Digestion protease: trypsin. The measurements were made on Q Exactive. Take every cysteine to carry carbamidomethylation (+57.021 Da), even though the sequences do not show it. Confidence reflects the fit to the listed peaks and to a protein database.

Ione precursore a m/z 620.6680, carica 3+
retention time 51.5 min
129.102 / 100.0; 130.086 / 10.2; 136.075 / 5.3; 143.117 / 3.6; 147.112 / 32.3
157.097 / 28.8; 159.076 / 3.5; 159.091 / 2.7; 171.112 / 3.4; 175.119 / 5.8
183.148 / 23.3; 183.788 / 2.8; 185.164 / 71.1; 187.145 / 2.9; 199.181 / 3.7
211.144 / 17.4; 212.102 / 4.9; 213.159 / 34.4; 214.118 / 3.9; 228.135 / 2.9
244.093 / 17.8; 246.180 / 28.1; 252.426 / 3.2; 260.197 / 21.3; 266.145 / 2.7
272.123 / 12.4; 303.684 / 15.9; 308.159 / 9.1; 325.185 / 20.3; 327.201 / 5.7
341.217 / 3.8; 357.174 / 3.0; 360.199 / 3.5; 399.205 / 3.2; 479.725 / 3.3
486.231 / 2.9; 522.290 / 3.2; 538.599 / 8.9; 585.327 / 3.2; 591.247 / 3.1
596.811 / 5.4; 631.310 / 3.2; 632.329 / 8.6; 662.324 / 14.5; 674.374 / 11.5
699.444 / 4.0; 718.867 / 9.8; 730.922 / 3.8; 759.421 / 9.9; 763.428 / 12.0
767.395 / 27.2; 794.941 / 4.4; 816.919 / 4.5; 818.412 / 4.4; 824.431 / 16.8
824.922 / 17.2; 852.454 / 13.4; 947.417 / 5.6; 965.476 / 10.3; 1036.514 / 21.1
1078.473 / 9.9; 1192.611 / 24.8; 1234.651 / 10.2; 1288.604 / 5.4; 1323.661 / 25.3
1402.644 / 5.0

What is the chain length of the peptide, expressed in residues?
16 amino acid residues.

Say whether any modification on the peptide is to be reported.
No reportable modification.

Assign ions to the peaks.
147.11: y1 +K; 246.18: y2 +V; 632.33: y5 +RDD; 818.41: y6 +W; 965.48: y7 +F; 1036.51: y8 +A; 1192.61: y10 +GV; 596.81: y10(2+); 1323.66: y11 +M; 662.32: y11(2+); 718.87: y12(2+) +I; 767.40: y13(2+) +P; 824.43: y14(2+) +N; 213.16: b2 +IV; 327.20: b3 +N; 129.10: y1-18; 130.09: y1-17; 308.16: y5-17(2+); 185.16: a2; 143.12: internal VA-28; 157.10: internal GV; 171.11: internal VA; 183.15: internal PI-28; 211.14: internal PI; 212.10: internal NP; 214.12: internal VN; 228.14: internal GVA; 325.19: internal NPI; 399.21: internal PIMG; 486.23: internal RDDV; 159.09: immonium W

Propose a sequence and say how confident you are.
IVNPIMGVAFWRDDVK
How sure: confident

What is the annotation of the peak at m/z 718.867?
m/z 718.867 is assigned as y12(2+), that is, the last 12 residues (IMGVAFWRDDVK), charge 2+.

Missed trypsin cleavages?
Total missed: 1 (after R12).